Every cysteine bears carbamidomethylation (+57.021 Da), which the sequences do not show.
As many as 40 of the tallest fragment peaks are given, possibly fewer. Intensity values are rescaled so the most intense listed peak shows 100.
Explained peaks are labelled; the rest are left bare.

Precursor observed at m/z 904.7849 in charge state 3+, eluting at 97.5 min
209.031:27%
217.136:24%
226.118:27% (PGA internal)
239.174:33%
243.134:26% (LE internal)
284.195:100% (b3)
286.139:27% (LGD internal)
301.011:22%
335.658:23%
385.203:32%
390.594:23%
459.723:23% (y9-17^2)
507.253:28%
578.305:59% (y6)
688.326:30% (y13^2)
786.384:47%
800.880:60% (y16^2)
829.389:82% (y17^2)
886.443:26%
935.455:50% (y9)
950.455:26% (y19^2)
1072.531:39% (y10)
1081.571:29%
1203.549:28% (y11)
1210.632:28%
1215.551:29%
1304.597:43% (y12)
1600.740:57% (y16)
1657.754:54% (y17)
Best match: IAVLGDMLELGPGAATMHEEVGGFAAR [90%]
Calculated mass: 2711.3411 Da
Share of listed intensity explained: 66%
Bonds covered: 10 of 26
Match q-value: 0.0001
Protein's organism: Nitrospira moscoviensis
Residues whose order the peaks leave open: I1-V3, L4-L8, E9-L10, P12-A14, E19-V21, G22-R27

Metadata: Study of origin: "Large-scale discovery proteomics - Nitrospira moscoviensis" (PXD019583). The biological source of the sample is Nitrospira moscoviensis. The sample: run type: fraction series; strain: M-1; genome: NZ_CP011801.1; material: cells; medium: NOB mineral salts medium with nitrite; setting: membrane bioreactor, steady state; extract: soluble protein fraction, high pH reversed-phase fractionated; fraction: high pH fraction 7. Digestion of the proteins employed trypsin. The peptides were measured on Q Exactive.